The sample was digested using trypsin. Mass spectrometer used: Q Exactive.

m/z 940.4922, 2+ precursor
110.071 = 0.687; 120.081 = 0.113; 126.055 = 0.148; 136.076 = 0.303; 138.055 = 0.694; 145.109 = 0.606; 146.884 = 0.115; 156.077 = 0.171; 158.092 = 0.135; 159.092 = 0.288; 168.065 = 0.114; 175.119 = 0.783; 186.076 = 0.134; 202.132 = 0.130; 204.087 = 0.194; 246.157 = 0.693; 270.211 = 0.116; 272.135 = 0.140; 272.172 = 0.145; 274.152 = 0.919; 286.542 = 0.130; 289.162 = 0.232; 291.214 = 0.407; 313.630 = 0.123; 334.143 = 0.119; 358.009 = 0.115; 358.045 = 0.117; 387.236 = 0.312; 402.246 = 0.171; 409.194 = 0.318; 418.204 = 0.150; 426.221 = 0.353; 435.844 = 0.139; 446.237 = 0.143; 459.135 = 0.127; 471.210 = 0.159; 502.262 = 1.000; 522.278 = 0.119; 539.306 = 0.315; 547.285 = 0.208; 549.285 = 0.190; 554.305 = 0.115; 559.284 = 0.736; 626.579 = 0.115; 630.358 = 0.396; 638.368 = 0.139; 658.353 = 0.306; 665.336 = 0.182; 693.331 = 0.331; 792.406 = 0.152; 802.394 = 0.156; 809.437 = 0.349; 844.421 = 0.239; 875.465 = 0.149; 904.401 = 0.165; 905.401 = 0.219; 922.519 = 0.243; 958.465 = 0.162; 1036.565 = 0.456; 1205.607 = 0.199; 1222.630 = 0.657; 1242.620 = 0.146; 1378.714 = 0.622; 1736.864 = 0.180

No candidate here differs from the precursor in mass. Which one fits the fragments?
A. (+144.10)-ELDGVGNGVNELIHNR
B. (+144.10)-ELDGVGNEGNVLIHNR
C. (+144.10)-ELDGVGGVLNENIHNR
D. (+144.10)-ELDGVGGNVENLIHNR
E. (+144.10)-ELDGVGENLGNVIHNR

It is E, (+144.10)-ELDGVGENLGNVIHNR.

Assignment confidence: 0.99
Matched peaks:
mz,ion
110.071,imm(H)
145.109,tag ion
158.092,y1-NH3
175.119,y1
246.157,a1
272.135,y2-NH3
274.152,b1
289.162,y2
387.236,b2
409.194,y3-NH3
426.221,y3
502.262,b3
522.278,y4-NH3
539.306,y4
559.284,b4
630.358,a5
638.368,y5
658.353,b5
792.406,y7-NH3
809.437,y7
844.421,b7
922.519,y8
958.465,b8
1036.565,y9
1205.607,y11-NH3
1222.630,y11
1242.620,b11
1378.714,y13